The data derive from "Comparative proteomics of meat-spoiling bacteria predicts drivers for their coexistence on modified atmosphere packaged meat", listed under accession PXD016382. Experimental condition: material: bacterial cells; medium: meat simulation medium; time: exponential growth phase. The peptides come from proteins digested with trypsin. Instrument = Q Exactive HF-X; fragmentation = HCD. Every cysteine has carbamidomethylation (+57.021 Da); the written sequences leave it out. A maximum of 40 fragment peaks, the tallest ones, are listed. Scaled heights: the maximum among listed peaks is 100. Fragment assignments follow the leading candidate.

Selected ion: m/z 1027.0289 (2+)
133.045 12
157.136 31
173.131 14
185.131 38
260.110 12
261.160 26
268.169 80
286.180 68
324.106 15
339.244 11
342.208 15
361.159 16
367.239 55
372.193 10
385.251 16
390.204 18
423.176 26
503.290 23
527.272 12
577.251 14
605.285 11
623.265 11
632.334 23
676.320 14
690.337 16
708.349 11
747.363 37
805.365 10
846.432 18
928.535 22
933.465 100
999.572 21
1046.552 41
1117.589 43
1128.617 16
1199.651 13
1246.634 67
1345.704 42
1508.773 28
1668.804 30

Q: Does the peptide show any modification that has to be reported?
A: No.

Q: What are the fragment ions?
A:
261.160	y2 +NK
390.204	y3 +E
503.290	y4 +L
632.334	y5 +E
747.363	y6 +D
846.432	y7 +V
933.465	y8 +S
1046.552	y9 +I
1117.589	y10 +A
1246.634	y11 +E
1345.704	y12 +V
1508.773	y13 +Y
1668.804	y14 +C
185.131	b2 +AI
286.180	b3 +T
385.251	b4 +V
708.349	b6 +CY
372.193	y3-H2O
268.169	b3-H2O
367.239	b4-H2O
527.272	b5-H2O
690.337	b6-H2O
157.136	a2
260.110	internal VC
324.106	internal CY
361.159	internal TVC
423.176	internal VCY
133.045	Imm-C(cam)

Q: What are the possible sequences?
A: AITVCYVEAISVDELENK
Conf.: very high
Alternative assignments: none found

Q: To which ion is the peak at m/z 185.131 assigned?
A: The ion observed at m/z 185.131 is b2. It represents the first 2 residues (AI), charge 1+.

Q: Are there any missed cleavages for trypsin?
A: There are none.

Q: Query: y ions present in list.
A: y2, y3, y4, y5, y6, y7, y8, y9, y10, y11, y12, y13 and y14.

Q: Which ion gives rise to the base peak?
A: The signal at m/z 933.465 is annotated y8: the last 8 residues (SVDELENK), charge 1+.